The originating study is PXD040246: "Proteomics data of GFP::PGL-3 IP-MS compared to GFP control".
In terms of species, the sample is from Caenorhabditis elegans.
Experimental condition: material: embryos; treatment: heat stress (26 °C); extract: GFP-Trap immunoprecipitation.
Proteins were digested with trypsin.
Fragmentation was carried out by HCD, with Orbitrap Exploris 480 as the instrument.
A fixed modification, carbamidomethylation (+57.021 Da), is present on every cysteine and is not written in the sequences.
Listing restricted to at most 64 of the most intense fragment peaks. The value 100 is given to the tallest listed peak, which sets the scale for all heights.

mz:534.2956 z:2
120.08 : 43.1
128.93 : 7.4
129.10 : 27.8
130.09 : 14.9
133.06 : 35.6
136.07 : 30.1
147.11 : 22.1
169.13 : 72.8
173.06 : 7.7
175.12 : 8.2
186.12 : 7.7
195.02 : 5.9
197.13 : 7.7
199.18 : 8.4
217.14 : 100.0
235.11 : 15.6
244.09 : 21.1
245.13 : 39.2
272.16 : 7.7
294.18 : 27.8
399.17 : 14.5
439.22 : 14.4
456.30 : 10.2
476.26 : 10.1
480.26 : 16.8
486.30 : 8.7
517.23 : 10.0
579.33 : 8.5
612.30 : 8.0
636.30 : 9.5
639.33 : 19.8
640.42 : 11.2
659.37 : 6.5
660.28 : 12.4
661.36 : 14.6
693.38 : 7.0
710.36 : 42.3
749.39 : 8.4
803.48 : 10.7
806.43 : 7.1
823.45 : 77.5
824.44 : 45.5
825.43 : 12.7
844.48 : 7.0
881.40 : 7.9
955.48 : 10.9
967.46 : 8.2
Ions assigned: y1-H2O at 129.10, y1-NH3 at 130.09, imm(Y) at 136.07, y1 at 147.11, a2 at 217.14, b2 at 245.13, int. LAS at 272.16, y3 at 439.22, y5 at 639.33, y6 at 710.36, y7-NH3 at 806.43, y7 at 823.45
Top hit: LMLASLYEK (confidence 98%)
Modified residues: none
Error: +3.2 ppm
Backbone bonds with an ion: 5 of 8
Source protein: COP9 signalosome complex subunit 4 (csn-4, Q9N359)
Position in protein: 115-123
Protein's organism: Caenorhabditis elegans